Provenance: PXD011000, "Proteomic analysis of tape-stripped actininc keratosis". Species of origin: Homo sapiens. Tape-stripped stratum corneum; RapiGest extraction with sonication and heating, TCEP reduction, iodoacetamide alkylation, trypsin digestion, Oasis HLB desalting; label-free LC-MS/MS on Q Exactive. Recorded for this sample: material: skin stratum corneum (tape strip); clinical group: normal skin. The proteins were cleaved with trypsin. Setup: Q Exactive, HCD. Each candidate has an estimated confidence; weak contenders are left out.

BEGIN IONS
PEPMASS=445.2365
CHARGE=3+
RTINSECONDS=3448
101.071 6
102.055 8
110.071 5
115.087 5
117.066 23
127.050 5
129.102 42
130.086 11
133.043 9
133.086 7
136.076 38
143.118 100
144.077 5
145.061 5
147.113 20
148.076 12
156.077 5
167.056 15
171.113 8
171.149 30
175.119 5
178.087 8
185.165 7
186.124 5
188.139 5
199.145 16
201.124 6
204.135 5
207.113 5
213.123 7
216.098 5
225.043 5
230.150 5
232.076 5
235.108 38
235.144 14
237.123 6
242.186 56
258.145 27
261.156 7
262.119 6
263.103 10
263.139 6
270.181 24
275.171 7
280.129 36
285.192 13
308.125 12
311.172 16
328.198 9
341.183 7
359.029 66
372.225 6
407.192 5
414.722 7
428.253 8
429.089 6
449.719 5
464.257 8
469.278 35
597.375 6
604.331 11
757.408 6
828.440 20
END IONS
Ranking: {"[Carbamidomethyl]-SYVVAC[Carbamidomethyl]KPPQK": "80%"}
Precursor neutral mass: 1332.688 Da
Peak annotations:
ion	m/z
y1-18	129.102
Imm-Y	136.076
a2	280.129
y4	469.278
y2-17	258.145
internal VVA	270.181
a1	117.066
y1	147.113
y7	828.440
y4^2+	235.144
b2	308.125
y1-17	130.086
Imm-C(cam)	133.043
y8^2+	464.257
y2	275.171
y7^2+	414.722
y3	372.225
y6	757.408
Imm-Q	101.071
y5	597.375
b1	145.061
b3	407.192